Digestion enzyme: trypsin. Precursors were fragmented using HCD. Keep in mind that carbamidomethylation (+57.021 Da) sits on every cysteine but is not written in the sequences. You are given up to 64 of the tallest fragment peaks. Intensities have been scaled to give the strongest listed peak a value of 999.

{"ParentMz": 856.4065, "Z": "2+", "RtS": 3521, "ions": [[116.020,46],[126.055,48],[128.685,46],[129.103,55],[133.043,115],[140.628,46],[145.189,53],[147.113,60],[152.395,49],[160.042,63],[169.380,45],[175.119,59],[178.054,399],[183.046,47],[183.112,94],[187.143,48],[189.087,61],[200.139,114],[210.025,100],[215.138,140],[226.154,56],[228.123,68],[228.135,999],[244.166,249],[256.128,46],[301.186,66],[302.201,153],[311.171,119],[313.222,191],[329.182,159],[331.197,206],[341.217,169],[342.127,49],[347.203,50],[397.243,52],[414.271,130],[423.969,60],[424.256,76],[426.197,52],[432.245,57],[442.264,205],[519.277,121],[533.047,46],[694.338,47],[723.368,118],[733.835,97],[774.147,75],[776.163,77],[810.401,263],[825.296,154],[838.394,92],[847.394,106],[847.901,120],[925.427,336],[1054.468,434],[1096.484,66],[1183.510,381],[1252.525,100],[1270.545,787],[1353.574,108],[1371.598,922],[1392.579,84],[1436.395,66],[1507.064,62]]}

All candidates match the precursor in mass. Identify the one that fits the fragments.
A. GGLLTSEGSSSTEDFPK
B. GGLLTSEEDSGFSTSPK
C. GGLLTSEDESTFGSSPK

It is B, GGLLTSEEDSGFSTSPK. Series b and y, matched ions: 9 for A, 15 for B and 12 for C.

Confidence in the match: 99%
Annotated peaks:
ion	m/z
y1-H2O	129.103
y1	147.113
int. LT-CO	187.143
int. TS	189.087
a3	200.139
int. LT	215.138
y2-H2O	226.154
b3	228.135
y2	244.166
a4	313.222
y3	331.197
b4	341.217
a5	414.271
b5-H2O	424.256
y4	432.245
b5	442.264
y5	519.277
y7	723.368
y14-H2O++	733.835
y8	810.401
precursor-H2O++	847.394
precursor-NH3++	847.901
y9	925.427
y10	1054.468
y11	1183.510
y12-H2O	1252.525
y12	1270.545
y13-H2O	1353.574
y13	1371.598